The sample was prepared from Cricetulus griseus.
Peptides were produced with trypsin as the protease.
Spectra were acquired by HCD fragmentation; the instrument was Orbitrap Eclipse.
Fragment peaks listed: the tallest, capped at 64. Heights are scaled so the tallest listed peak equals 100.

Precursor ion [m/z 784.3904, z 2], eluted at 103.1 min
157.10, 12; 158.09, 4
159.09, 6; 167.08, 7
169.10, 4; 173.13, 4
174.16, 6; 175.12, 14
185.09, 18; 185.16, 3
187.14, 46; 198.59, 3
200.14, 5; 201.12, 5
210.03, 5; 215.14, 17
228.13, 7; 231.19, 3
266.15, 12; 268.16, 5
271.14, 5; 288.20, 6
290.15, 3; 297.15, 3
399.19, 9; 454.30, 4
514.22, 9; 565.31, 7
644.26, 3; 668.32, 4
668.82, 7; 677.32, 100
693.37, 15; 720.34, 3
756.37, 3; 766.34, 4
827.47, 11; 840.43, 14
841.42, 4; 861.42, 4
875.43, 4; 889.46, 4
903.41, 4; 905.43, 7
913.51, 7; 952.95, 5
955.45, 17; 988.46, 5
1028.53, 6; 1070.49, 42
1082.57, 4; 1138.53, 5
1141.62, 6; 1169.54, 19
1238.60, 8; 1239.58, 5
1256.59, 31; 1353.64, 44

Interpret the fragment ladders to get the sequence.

Since the precursor at m/z 784.3904 has charge 2+, its neutral mass is 1566.766 Da.

y series read C-terminus first; origin at water plus a proton (19.018):
y1 175.12: +156.10 = R
y2 288.20: +113.08 = L/I
y4 565.31: +277.11 = perhaps N + Y (order unknown)
y5 693.37: +128.06 = Q
y6 840.43: +147.06 = F
y7 955.45: +115.02 = D
y8 1070.49: +115.04 = D
y9 1169.54: +99.05 = V
y10 1256.59: +87.05 = S
y11 1353.64: +97.05 = P
MH+ minus the last y ion: 214.13 = perhaps L/I + T (order unknown)

Putting the steps together: {214.13}PSVDDFQ{277.11}LR. This is not a full sequence. Any L could be I.

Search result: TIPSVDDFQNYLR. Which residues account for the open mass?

TI weighs 214.132, for the gap of 214.13.
NY weighs 277.106, for the gap of 277.11.
The peptide's calculated mass is 1566.768 Da.

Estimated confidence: 0.99
Fragment ions: 175.12: y1 | 288.20: y2 | 565.31: y4 | 693.37: y5 | 840.43: y6 | 955.45: y7 | 1070.49: y8 | 1169.54: y9 | 1256.59: y10 | 1353.64: y11 | 677.32: y11(2+) | 215.14: b2 | 158.09: y1-17 | 668.32: y11-18(2+) | 668.82: y11-17(2+) | 187.14: a2 | 157.10: int PS-28 | 167.08: int PS-18 | 185.09: int PS | 399.19: int PSVD | 514.22: int PSVDD